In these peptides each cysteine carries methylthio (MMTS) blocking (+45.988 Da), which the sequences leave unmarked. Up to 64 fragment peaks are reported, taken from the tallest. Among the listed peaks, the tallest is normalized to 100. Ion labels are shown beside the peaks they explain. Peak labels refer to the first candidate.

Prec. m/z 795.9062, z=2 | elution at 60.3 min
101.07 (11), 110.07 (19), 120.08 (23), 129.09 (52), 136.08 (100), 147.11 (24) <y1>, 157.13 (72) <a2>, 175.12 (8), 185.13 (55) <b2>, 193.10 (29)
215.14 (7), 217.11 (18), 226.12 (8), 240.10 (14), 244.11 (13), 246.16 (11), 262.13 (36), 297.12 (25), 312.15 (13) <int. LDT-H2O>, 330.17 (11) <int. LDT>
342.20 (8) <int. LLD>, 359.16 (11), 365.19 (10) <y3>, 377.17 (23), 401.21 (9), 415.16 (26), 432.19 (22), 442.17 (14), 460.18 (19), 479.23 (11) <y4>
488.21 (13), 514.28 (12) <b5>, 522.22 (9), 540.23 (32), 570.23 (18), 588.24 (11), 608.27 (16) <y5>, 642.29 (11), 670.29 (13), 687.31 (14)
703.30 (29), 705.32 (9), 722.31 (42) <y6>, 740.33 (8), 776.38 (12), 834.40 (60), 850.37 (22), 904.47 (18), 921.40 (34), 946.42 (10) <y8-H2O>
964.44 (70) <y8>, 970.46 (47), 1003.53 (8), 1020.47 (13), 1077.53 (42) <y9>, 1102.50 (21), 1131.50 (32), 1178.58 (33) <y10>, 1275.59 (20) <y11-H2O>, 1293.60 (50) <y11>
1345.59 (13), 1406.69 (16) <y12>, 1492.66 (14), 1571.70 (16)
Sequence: ALLDTLELNENSMK (prob. 99%)
Elemental formula: C67H115N17O25S; Precursor mass error: +0.5 ppm; Share of listed intensity explained: 35%; Protein match: Neutral alpha-glucosidase AB (GANAB, A0AAD8CQL2); Protein positions: 56-69; Measured neutral mass: 1589.798 Da; Order not fixed by the main ion series: A1-L2, E7-L8, S12-M13

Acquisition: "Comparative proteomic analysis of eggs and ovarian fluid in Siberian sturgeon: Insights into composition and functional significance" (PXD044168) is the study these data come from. Material from Acipenser baerii was analysed. Proteins were cut into peptides with trypsin. The instrument was Orbitrap Exploris 480.